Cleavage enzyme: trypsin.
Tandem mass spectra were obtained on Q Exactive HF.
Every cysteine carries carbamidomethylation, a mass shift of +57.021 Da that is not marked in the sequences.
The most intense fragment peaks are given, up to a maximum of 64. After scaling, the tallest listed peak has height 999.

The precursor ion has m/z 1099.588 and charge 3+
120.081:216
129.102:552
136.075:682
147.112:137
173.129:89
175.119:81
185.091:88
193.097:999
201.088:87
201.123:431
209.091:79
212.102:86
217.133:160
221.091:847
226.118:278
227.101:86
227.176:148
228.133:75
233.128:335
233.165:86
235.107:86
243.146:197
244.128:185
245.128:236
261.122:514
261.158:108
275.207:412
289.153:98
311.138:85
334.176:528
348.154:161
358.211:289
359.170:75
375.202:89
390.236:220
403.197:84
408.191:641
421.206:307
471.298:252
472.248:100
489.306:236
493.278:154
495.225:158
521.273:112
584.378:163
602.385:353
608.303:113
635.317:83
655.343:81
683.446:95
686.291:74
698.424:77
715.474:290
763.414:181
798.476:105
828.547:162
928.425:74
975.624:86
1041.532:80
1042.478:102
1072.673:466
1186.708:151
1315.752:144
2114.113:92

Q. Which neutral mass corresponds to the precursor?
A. A neutral mass of 3295.742 Da follows from (m/z − 1.00728) × 3.

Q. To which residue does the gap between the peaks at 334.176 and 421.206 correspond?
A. gap=87.030; residue=serine (S); residue mass=87.032

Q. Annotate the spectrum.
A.
193.10: a2
221.09: b2
136.08: imm(Y)
408.19: int. PYF
129.10: y1-H2O
334.18: b3
261.12: int. PY
1072.67: y9
201.12: int. LS
275.21: y2
602.39: y5
233.13: int. PY-CO
421.21: b4
715.47: y6
358.21: int. PFI
471.30: y4-H2O
489.31: y4
245.13: int. PF
390.24: y3
120.08: imm(F)
243.15: int. NK
244.13: int. DK
763.41: int. PYFINK
584.38: y5-H2O
828.55: y7
348.15: int. SPY
217.13: int. PF-CO
495.23: int. SPYF
1186.71: y10
227.18: int. IL
1315.75: y11
147.11: y1
521.27: int. PYFI
261.16: int. FI
683.45: int. PFILLV
2114.11: y19
173.13: int. LS-CO
375.20: int. FIN
185.09: int. SP
201.09: int. AE
975.62: y8
227.10: int. PE
212.10: int. NP
233.17: int. FI-CO
311.14: int. YF
403.20: b4-H2O
635.32: int. PYFIN
209.09: int. PE-H2O
228.13: int. IN
359.17: int. NPF

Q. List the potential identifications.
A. GYLSPYFINKPETGTAELENPFILLVDKK
Estimated probability: 99%